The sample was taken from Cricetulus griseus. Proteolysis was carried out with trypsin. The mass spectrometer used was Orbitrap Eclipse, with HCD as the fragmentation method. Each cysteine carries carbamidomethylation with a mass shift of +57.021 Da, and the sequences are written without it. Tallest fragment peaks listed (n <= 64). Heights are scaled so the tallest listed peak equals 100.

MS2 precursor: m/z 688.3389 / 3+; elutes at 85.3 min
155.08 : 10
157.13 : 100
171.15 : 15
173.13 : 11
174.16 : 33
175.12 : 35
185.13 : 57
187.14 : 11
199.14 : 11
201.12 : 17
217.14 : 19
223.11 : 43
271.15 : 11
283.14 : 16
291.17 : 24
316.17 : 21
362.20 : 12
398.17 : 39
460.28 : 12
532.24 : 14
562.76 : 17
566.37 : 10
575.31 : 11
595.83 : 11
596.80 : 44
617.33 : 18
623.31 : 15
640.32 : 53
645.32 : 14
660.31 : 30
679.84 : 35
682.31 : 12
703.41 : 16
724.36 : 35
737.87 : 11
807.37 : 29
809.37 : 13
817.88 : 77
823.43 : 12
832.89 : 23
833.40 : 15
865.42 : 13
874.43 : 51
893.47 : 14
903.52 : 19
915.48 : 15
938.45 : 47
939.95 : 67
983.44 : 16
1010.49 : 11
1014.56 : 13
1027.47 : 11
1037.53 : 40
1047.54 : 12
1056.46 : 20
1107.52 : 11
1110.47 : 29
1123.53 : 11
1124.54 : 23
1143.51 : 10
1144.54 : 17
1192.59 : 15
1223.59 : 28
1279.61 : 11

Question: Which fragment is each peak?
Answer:
291.17  y3
362.20  y4
623.31  y6
724.36  y7
823.43  y8
938.45  y9
1037.53  y10
737.87  y15++
817.88  y16++
874.43  y17++
939.95  y18++
185.13  b2
316.17  b3
809.37  y16-NH3++
865.42  y17-H2O++
157.13  a2

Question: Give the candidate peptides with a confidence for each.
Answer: ALMLCGGHSVVDVTNFAGSK, probability 99%

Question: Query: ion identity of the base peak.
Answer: Assignment for m/z 157.13: a2, i.e. the first 2 residues (AL), charge 1+, minus CO.

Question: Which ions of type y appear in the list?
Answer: y3, y4, y6, y7, y8, y9, y10, y15, y16, y17 and y18.